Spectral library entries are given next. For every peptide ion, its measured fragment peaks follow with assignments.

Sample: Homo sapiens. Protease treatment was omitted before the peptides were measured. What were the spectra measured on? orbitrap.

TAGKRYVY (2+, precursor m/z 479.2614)
110.071 : 762, 127.087 : 290, 129.066 : 283 int(AG),
129.102 : 927, 136.076 : 1252 imm. Y, 145.097 : 6567 a2,
165.055 : 907, 173.092 : 1698 b2, 182.081 : 1368 y1,
186.124 : 335 int(GK), 235.144 : 242, 311.146 : 295,
325.197 : 318, 338.200 : 459, 342.225 : 540 int(GKR),
347.205 : 236, 352.713 : 334, 357.250 : 249,
405.734 : 317, 413.261 : 256 int(AGKR), 488.262 : 300,
505.288 : 250 int(GKRY), 514.308 : 433 b5, 576.325 : 363,
576.362 : 2605, 587.330 : 375, 600.315 : 981 y4,
604.357 : 2000, 622.366 : 816, 647.399 : 2445,
649.378 : 350 a6, 675.393 : 1049, 677.373 : 280 b6,
728.409 : 767 y5, 748.446 : 2252, 768.406 : 388 y6-NH3,
785.430 : 10000 y6, 856.467 : 3906 y7, 957.514 : 599 prec,
1095.653 : 294
How sure: 0.99

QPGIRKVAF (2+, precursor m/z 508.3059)
110.071 : 4363, 120.081 : 3662 imm. F, 129.102 : 3354,
130.086 : 609, 136.076 : 1981, 143.118 : 1514,
147.113 : 718, 166.086 : 3042 y1, 173.129 : 859,
180.113 : 1394, 181.097 : 918, 183.149 : 916,
184.073 : 605, 185.165 : 677, 208.108 : 2219 b2-H2O,
209.092 : 1030 b2-NH3, 235.119 : 788, 237.124 : 1135 y2,
427.273 : 656, 455.309 : 702 int(GIRK), 535.299 : 780 b5-NH3,
552.326 : 1478 b5, 555.361 : 657, 662.412 : 943 b6-H2O,
663.394 : 3142 b6-NH3, 669.405 : 1216, 674.366 : 941,
734.470 : 5122, 744.453 : 2568, 762.462 : 2062 b7-NH3,
782.489 : 1152, 790.494 : 4326 y7, 804.461 : 698,
805.504 : 2795, 833.501 : 1356 b8-NH3, 850.529 : 3044 b8,
879.542 : 3240, 887.548 : 1960 y8, 980.566 : 629,
997.594 : 10000
How sure: 0.99

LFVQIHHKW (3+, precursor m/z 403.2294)
110.071 : 1902 imm. H, 117.102 : 287, 120.081 : 10000 imm. F,
129.102 : 1653, 133.086 : 308, 136.076 : 1453,
188.070 : 882, 203.081 : 318, 205.097 : 249 y1,
218.995 : 498, 219.149 : 1702 int(FV-CO), 227.031 : 438,
228.135 : 555 int(VQ), 233.165 : 1160 a2, 247.145 : 440 int(FV),
256.130 : 290, 256.177 : 387, 257.011 : 680,
266.162 : 1539 int(HK), 275.021 : 600, 275.125 : 820 int(HH),
293.032 : 290, 317.175 : 1204, 331.164 : 691,
333.191 : 472 y2, 362.182 : 308, 375.203 : 436 int(FVQ),
375.250 : 1824, 379.209 : 260 int(QIH), 385.057 : 523,
388.208 : 613 int(IHH), 470.250 : 941 y3, 499.242 : 254,
544.356 : 454, 607.307 : 758 y4, 627.336 : 325,
831.427 : 939 y6-NH3, 848.455 : 386 y6, 947.526 : 392 y7,
1179.550 : 463
How sure: 0.99